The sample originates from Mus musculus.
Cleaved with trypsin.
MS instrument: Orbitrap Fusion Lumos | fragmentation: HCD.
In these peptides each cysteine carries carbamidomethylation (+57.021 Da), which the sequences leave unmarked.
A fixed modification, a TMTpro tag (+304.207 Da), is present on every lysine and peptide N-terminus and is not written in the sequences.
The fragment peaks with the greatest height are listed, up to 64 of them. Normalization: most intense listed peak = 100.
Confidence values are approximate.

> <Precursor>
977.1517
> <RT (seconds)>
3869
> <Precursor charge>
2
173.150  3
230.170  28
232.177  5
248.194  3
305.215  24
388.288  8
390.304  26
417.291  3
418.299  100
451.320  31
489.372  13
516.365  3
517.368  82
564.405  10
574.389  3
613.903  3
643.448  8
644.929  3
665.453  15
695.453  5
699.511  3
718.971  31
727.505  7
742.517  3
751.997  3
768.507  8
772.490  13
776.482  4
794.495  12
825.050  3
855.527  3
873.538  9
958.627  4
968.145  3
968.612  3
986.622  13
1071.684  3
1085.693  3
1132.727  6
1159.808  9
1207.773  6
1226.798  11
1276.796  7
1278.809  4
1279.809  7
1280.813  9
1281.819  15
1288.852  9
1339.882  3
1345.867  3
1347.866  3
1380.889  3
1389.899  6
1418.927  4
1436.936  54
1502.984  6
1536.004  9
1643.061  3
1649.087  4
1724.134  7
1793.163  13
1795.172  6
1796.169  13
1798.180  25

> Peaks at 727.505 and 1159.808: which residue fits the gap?
Subtraction gives 432.303, which matches the residue mass of lysine (K) with a TMTpro tag (432.302).

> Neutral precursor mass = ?
1952.289 Da; that is (m/z − 1.00728) times 2.

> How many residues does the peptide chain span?
Length: 9 residues.

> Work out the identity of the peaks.
y1 451.32 | y2 564.41 | y3 665.45 | y4 794.50 | y5 1226.80 | y5++ 613.90 | y6 1339.88 | y7 1436.94 | y7++ 718.97 | y8 1536.00 | y8++ 768.51 | b1 418.30 | b2 517.37 | b4 727.51 | b5 1159.81 | b6 1288.85 | b6++ 644.93 | b7 1389.90 | b7++ 695.45 | b8 1502.98 | b8++ 752.00 | y4-H2O 776.48 | y7-H2O 1418.93 | a1 390.30 | a2 489.37 | a4 699.51 | prec-H2O++ 968.15 | int. PLK 643.45 | int. VPLK 742.52 | int. PLKE 772.49 | int. PLKET 873.54 | int. PLKETI 986.62 | cleaved tag 305.22

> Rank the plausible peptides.
LVPLKETIK
Assignment confidence: 99%